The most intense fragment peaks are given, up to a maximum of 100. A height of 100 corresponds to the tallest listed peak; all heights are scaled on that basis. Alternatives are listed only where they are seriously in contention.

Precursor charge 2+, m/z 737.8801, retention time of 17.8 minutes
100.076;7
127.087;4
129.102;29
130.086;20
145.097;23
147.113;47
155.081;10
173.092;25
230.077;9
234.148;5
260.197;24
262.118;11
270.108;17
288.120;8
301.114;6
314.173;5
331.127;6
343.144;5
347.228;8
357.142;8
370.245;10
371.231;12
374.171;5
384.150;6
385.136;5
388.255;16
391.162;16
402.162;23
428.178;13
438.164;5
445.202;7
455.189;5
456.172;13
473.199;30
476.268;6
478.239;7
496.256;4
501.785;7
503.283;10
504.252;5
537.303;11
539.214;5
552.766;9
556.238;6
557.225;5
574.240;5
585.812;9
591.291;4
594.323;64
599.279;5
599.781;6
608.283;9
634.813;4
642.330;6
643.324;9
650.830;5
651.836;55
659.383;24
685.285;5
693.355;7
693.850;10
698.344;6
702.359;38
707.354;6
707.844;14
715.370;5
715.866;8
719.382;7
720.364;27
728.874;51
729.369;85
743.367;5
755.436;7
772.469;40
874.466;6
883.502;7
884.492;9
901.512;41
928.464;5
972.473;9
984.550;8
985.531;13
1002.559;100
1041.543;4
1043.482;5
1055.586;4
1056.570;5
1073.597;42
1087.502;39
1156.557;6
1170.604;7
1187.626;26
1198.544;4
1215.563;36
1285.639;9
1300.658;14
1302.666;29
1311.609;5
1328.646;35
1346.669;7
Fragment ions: 129.102 y1-H2O+; 130.086 y1-NH3+; 145.097 a2+; 147.113 y1+; 155.081 b2-H2O+; 173.092 b2+; 230.077 int(DN); 260.197 y2+; 270.108 b3-H2O+; 288.120 b3+; 301.114 int(DNA); 331.127 int(TDN); 370.245 y3-H2O+; 371.231 y3-NH3+; 384.150 b4-H2O+; 385.136 b4-NH3+; 388.255 y3+; 402.162 b4+; 445.202 a5+; 455.189 b5-H2O+; 456.172 b5-NH3+; 473.199 b5+; 501.785 y8++; 503.283 y4+; 537.303 y9++; 556.238 b6-H2O+; 557.225 b6-NH3+; 585.812 y10-NH3++; 594.323 y10++; 599.279 b11-H2O++; 599.781 b11-H2O++ isotope; 608.283 b11++; 643.324 y11-NH3++; 651.836 y11++; 659.383 y5+; 685.285 b7-H2O+; 693.355 y12-H2O++; 693.850 y12-NH3++; 702.359 y12++; 728.874 p-H2O++; 729.369 p-NH3++; 755.436 y6-NH3+; 772.469 y6+; 883.502 y7-H2O+; 884.492 y7-NH3+; 901.512 y7+; 972.473 b9+; 984.550 y8-H2O+; 985.531 y8-NH3+; 1002.559 y8+; 1055.586 y9-H2O+; 1056.570 y9-NH3+; 1073.597 y9+; 1087.502 b10+; 1170.604 y10-NH3+; 1198.544 b11-NH3+; 1215.563 b11+; 1285.639 y11-NH3+; 1300.658 a12+; 1302.666 y11+; 1311.609 b12-NH3+; 1328.646 b12+
Rank 1: ATDNATELRDQLK
Posterior probability: 0.99
Close rivals: none
Chemical formula: C60H103N19O24
Theoretical neutral mass: 1473.7423 Da
Mass error: +2.2 ppm
Matched intensity: 81%
Backbone bonds with an ion: 12 of 12
From protein: ATP synthase gamma chain (atpG, F0RHV6)
Organism: Cellulophaga lytica
Precursor neutral mass: 1473.746 Da
Order not fixed by the main ion series: none

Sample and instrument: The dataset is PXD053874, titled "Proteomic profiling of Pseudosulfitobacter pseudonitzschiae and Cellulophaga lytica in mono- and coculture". Organisms in this study: Cellulophaga lytica and Pseudosulfitobacter pseudonitzschiae. Experimental condition: material: cells from agar colonies; medium: RMAR agar (1.2% agar). Protease used: trypsin. The instrument in this experiment was Orbitrap Exploris 480; ions were fragmented by HCD.